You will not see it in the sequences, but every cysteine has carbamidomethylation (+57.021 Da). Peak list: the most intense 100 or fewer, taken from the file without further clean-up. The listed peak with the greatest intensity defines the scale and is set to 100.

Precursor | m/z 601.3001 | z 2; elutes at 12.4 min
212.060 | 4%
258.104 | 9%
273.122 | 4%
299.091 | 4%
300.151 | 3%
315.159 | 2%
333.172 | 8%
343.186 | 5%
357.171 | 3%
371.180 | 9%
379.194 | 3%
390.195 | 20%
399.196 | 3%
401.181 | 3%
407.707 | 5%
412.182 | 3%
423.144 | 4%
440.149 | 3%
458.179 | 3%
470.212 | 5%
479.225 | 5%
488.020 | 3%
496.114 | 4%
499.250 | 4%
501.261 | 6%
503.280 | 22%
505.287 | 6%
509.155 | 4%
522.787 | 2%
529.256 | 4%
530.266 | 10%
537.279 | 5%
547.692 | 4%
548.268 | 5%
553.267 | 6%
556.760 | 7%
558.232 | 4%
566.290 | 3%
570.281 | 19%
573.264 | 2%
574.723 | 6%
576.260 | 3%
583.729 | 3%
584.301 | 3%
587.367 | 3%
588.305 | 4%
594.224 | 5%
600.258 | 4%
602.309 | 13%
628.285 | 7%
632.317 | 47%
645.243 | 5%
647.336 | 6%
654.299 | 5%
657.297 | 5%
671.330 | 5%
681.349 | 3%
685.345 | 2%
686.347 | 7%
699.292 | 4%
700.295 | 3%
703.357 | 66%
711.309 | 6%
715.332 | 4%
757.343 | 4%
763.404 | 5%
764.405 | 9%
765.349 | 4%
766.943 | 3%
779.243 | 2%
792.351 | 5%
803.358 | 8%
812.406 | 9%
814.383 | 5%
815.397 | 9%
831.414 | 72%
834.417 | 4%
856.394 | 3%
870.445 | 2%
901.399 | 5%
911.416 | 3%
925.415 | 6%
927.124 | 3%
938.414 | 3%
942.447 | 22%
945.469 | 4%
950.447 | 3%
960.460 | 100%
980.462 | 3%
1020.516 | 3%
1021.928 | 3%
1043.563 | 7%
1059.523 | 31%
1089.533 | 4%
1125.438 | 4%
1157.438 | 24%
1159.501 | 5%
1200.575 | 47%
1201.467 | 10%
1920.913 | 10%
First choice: AAVEQAELGEGK (confidence 99%)
Modified residues: none | Theoretical neutral mass: 1200.5986 Da | Share of listed intensity explained: 52% | Protein match: Uncharacterized protein (PDIGIT_LOCUS8724, A0A9W4UHY4) | Stretches of unproven order: E10-K12
Annotated peaks: 960.460 -> y9, 831.414 -> y8, 703.357 -> y7, 632.317 -> y6, 1059.523 -> y10, 942.447 -> y9-H2O, 503.280 -> y5, 390.195 -> y4, 570.281 -> b6, 530.266 -> y10²⁺, 812.406 -> b8, 258.104 -> int EQ, 333.172 -> y3, 553.267 -> b6-NH3, 814.383 -> y8-NH3, 499.250 -> b5, 300.151 -> int AVE, 357.171 -> int VEQ, 980.462 -> b10-H2O, 685.345 -> y7-H2O, 315.159 -> y3-H2O

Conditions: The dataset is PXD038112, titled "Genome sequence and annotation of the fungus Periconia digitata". Sample: Periconia digitata. Conditions of this sample: strain: Y3 (CNCM I-4278); material: mycelium. Proteins were cut into peptides with trypsin. Instrument used: timsTOF Pro.